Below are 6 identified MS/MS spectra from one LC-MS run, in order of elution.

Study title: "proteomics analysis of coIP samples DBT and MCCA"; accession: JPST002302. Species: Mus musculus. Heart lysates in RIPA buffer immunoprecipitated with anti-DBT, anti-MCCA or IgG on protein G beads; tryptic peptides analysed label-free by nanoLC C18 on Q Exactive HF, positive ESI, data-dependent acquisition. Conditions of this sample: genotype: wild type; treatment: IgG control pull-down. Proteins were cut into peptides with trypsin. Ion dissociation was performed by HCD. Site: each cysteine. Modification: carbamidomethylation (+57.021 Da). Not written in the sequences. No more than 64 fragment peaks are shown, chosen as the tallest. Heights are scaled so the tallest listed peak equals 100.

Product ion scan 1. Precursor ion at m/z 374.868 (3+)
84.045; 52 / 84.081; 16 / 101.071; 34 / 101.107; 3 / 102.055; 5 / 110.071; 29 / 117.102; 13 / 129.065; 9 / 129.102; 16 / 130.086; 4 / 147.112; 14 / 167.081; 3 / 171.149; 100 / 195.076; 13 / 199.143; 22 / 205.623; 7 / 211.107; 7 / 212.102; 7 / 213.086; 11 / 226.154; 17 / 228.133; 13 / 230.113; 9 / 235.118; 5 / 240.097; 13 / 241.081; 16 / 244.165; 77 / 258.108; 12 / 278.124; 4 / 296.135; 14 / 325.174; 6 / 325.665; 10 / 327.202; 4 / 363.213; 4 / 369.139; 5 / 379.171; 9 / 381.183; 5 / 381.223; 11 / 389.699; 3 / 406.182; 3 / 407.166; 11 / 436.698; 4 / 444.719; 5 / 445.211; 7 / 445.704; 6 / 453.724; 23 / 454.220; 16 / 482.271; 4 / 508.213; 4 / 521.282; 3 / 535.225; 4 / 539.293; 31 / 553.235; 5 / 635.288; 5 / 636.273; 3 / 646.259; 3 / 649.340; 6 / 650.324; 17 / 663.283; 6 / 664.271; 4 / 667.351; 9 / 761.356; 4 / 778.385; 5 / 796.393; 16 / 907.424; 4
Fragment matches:
147.112: y1 +K
244.165: y2 +P
381.223: y3 +H
482.271: y4 +T
539.293: y5 +G
667.351: y6 +Q
796.393: y7 +E
199.143: b2 +VV
327.202: b3 +Q
129.102: y1-H2O
130.086: y1-NH3
226.154: y2-H2O
363.213: y3-H2O
521.282: y5-H2O
649.340: y6-H2O
650.324: y6-NH3
325.174: y6-H2O^2
325.665: y6-NH3^2
778.385: y7-H2O
389.699: y7-H2O^2
907.424: y8-NH3
453.724: y8-H2O^2
454.220: y8-NH3^2
171.149: a2
228.133: int VQ
230.113: int QE-CO
235.118: int HP
240.097: int QE-H2O
258.108: int QE
278.124: int GTH-H2O
296.135: int GTH
84.045: imm(E-H2O)
84.081: imm(K-NH3)
101.071: imm(Q)
101.107: imm(K)
102.055: imm(E)
110.071: imm(H)
Peptide matches: {"VVQEQGTHPK": "99%"}
Mods: none
Organism: Mus musculus
Neutral mass: 1121.582 Da

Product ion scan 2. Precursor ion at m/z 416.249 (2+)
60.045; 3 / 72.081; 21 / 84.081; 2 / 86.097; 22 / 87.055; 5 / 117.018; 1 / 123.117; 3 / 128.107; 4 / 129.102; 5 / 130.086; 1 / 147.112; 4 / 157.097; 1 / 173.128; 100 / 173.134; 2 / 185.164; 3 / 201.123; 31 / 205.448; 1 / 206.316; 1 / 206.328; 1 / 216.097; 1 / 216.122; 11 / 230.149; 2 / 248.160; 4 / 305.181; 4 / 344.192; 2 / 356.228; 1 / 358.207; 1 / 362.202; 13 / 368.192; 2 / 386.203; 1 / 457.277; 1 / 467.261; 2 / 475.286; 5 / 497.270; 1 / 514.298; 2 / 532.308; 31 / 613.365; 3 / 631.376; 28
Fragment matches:
147.112: y1 +K
248.160: y2 +T
305.181: y3 +G
362.202: y4 +G
475.286: y5 +L
532.308: y6 +G
631.376: y7 +V
201.123: b2 +SL
129.102: y1-H2O
130.086: y1-NH3
230.149: y2-H2O
344.192: y4-H2O
457.277: y5-H2O
514.298: y6-H2O
613.365: y7-H2O
60.045: a1
173.128: a2
157.097: int VG
216.097: int GGT
72.081: imm(V)
84.081: imm(K-NH3)
86.097: imm(L/I)
Peptide matches: {"SLVGLGGTK": "99%"}
Mods: none
Organism: Homo sapiens
Neutral mass: 830.483 Da

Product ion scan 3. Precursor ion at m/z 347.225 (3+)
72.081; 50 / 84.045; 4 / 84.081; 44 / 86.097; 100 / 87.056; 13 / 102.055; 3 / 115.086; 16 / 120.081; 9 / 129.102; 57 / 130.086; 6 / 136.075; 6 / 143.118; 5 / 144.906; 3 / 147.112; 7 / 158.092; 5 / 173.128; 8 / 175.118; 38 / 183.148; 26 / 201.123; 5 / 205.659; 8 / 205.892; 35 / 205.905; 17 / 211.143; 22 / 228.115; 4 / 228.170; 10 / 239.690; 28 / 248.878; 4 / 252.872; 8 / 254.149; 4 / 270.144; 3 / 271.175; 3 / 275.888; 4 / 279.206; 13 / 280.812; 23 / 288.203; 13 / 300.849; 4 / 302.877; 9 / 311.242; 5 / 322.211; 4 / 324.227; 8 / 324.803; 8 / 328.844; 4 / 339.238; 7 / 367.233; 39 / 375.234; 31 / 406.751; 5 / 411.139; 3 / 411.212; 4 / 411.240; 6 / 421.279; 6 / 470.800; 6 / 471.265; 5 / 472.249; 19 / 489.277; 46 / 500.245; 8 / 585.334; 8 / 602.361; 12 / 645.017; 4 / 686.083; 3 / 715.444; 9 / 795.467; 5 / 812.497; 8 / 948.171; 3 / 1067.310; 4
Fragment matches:
175.118: y1 +R
288.203: y2 +I
375.234: y3 +S
489.277: y4 +N
602.361: y5 +L
715.444: y6 +L
812.497: y7 +P
406.751: y7^2
470.800: y8^2 +K
228.170: b2 +VK
158.092: y1-NH3
271.175: y2-NH3
471.265: y4-H2O
472.249: y4-NH3
585.334: y5-NH3
795.467: y7-NH3
211.143: b2-NH3
421.279: b4-NH3
173.128: int SI-CO
201.123: int SI
324.227: int PLL
339.238: int KPL
72.081: imm(V)
84.081: imm(K-NH3)
86.097: imm(L/I)
87.056: imm(N)
Peptide matches: {"VKPLLNSIR": "99%"}
Mods: none
Organism: Mus musculus
Neutral mass: 1038.653 Da

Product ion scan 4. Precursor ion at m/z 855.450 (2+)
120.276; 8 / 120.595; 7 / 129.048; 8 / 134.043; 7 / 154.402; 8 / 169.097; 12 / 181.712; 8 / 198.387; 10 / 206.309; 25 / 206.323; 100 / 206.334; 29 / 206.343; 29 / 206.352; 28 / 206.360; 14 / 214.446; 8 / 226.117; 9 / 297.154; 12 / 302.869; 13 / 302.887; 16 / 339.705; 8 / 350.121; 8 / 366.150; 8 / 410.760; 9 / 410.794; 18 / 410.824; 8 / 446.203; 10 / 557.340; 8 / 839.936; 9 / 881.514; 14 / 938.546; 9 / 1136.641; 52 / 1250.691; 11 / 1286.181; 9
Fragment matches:
557.340: y5
881.514: y8 +PQV
938.546: y9 +G
1136.641: y11 +PT
1250.691: y12 +N
226.117: b3 +GAP
297.154: b4 +A
446.203: int PAYN
Peptide matches: {"GAPAYNPTGPQVTPLAR": "90%"}
Mods: none
Organism: Mus musculus
Neutral mass: 1708.885 Da

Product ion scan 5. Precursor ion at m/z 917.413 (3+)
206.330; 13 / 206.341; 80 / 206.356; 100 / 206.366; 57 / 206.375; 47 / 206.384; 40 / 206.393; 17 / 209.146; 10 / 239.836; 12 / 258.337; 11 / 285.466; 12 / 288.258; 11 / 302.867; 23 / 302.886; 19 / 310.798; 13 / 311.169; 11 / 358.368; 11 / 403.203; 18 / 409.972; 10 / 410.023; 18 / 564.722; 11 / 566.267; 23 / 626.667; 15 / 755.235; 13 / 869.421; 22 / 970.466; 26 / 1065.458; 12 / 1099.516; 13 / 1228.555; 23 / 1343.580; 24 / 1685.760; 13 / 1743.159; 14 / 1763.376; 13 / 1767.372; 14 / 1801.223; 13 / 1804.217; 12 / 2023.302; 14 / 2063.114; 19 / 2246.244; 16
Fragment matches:
403.203: y4
566.267: y5 +Y
869.421: y8 +GFV
970.466: y9 +T
1099.516: y10 +E
1228.555: y11 +E
1343.580: y12 +D
1685.760: y16
1065.458: b9
Peptide matches: {"NM[Oxidation]KDEGFNITAGIDEETGFVYGGNR": "90%"}
Mods: oxidation on M2
Organism: Mus musculus
Neutral mass: 2749.217 Da

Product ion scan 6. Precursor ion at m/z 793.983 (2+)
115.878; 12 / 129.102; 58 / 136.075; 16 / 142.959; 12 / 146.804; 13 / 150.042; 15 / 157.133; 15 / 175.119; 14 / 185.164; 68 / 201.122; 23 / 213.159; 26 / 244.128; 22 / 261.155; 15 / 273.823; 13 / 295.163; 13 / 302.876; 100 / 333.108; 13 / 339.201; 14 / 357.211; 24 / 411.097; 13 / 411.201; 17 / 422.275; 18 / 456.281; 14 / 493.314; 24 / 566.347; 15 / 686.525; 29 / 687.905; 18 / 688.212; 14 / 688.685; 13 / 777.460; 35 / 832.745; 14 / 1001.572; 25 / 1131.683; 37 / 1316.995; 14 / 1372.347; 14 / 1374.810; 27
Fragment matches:
422.275: y3 +FKK
493.314: y4 +A
777.460: y7 +GNI
1131.683: y10 +LQL
566.347: y10^2
1374.810: y13 +SGV
687.905: y13^2
213.159: b2 +VI
357.211: b4 +SG
456.281: b5 +V
129.102: y1-H2O
1001.572: y9-NH3
339.201: b4-H2O
185.164: a2
201.122: int IS
244.128: int SGV
Peptide matches: {"VISGVLQLGNIAFKK": "90%"}
Mods: none
Organism: Mus musculus
Neutral mass: 1585.951 Da